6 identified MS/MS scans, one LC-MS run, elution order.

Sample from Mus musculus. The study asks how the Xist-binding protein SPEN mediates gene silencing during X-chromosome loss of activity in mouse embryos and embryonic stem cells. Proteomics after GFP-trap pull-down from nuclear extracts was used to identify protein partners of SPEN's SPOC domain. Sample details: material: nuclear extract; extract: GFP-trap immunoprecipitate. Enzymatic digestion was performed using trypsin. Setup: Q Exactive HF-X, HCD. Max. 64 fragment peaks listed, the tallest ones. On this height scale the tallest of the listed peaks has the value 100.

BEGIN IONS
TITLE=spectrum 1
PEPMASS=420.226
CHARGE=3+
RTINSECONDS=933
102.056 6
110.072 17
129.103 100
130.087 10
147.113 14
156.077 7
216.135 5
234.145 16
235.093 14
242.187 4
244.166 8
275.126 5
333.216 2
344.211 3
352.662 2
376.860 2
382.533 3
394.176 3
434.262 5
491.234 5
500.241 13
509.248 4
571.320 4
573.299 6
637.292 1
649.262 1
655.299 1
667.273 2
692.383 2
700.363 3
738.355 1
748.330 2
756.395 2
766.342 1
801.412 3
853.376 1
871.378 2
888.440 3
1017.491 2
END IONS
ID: LKESTEHTVSK
How sure: almost certain
Fragment ions: y1 147.113 | y2 234.145 | y3 333.216 | y4 434.262 | y5 571.320 | y6 700.363 | y7 801.412 | y8 888.440 | y9 1017.491 | y9++ 509.248 | y10++ 573.299 | y10+++ 382.533 | b2 242.187 | y1-H2O 129.103 | y1-NH3 130.087 | y2-H2O 216.135 | y9-H2O++ 500.241 | immonium E 102.056 | immonium H 110.072

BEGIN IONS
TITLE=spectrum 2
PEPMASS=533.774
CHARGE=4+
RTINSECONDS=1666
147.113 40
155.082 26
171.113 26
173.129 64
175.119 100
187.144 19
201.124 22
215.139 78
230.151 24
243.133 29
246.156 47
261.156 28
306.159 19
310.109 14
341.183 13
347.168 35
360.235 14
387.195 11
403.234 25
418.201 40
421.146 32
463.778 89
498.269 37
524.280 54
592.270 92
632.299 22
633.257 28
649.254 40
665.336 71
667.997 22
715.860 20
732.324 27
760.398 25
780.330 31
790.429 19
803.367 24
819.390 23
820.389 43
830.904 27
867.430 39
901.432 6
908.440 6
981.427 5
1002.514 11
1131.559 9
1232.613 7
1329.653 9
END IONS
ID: LETKTETPTEELKQNENK
How sure: almost certain
Fragment ions: y1 147.113 | y2 261.156 | y5 632.299 | y6 760.398 | y8 1002.514 | y9 1131.559 | y10 1232.613 | y11 1329.653 | y11++ 665.336 | y12++ 715.860 | y14++ 830.904 | b2 243.133 | a2 215.139

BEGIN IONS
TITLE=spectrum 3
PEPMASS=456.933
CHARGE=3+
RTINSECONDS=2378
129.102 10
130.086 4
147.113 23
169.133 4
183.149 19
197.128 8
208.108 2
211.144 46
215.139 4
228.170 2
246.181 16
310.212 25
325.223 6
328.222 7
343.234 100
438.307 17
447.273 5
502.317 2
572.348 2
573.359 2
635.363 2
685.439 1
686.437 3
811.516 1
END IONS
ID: VSEELQARVPLK
How sure: highly likely
Fragment ions: y1 147.113 | y7 811.516 | y11++ 635.363 | y1-H2O 129.102 | y1-NH3 130.086 | y4-H2O 438.307

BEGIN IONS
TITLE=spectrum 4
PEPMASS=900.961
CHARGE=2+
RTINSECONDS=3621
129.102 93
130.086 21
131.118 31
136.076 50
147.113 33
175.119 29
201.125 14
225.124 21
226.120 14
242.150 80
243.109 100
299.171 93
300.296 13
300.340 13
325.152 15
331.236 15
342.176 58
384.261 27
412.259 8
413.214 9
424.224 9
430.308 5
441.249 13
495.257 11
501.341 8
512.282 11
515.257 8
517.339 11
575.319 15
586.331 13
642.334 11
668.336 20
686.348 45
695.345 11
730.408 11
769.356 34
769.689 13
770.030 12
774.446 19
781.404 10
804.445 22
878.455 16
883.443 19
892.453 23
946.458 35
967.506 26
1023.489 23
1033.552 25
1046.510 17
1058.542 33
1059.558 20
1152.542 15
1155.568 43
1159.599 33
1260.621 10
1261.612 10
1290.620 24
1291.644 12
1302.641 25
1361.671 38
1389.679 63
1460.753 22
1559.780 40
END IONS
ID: LQGISFGMYSAEELKK
How sure: almost certain
Fragment ions: y1 147.113 | y4 517.339 | y7 804.445 | y8 967.506 | y11 1302.641 | y12 1389.679 | y12++ 695.345 | y14 1559.780 | b2 242.150 | b3 299.171 | b4 412.259 | b11 1155.568 | y1-H2O 129.102 | y1-NH3 130.086 | b2-NH3 225.124 | b7-NH3 686.348 | a4 384.261 | p-NH3++ 892.453 | immonium Y 136.076

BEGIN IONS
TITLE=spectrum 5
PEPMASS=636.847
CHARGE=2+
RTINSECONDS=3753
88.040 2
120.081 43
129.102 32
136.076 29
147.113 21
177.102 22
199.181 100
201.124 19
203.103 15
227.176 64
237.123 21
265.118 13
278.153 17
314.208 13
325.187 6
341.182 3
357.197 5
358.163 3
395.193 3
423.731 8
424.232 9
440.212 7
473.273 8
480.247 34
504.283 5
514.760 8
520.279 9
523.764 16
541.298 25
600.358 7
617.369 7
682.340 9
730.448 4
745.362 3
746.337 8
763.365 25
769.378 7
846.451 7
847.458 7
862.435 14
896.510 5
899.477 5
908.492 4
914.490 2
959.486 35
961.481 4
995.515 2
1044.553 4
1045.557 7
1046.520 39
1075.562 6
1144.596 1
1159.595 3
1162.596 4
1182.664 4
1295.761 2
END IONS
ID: LLSPVQDLEMK
How sure: almost certain
Fragment ions: y1 147.113 | y2 278.153 | y4 520.279 | y6 763.365 | y7 862.435 | y8 959.486 | y8++ 480.247 | y9 1046.520 | y9++ 523.764 | y10 1159.595 | b2 227.176 | b3 314.208 | y1-H2O 129.102 | y6-H2O 745.362 | y6-NH3 746.337 | y9-H2O++ 514.760 | a2 199.181 | internal LS 201.124 | internal PVQ 325.187 | internal DLE 358.163 | internal PVQD 440.212 | internal PVQDLE 682.340 | immonium D 88.040

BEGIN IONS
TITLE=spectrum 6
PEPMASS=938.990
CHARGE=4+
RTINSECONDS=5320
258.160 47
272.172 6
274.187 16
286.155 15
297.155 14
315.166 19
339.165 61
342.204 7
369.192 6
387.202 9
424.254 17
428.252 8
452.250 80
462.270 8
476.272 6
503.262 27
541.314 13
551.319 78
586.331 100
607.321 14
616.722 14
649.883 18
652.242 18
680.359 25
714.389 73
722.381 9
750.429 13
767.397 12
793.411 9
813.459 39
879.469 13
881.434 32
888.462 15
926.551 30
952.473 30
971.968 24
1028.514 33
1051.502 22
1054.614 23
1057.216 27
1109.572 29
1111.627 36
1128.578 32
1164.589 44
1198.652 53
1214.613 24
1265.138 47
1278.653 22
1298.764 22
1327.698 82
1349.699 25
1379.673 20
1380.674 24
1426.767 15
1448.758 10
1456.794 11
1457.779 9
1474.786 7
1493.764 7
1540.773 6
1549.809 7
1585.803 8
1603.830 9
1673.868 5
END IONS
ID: DKAILDIERPDLMIYEPHFTYSLLEHVELPR
How sure: highly likely
Fragment ions: y2 272.172 | y6 750.429 | y7 879.469 | y12 1456.794 | y13 1603.830 | y23+++ 952.473 | b3 315.166 | b4 428.252 | y13-H2O++ 793.411 | y25-NH3++ 1540.773 | b3-H2O 297.155 | b13-NH3 1493.764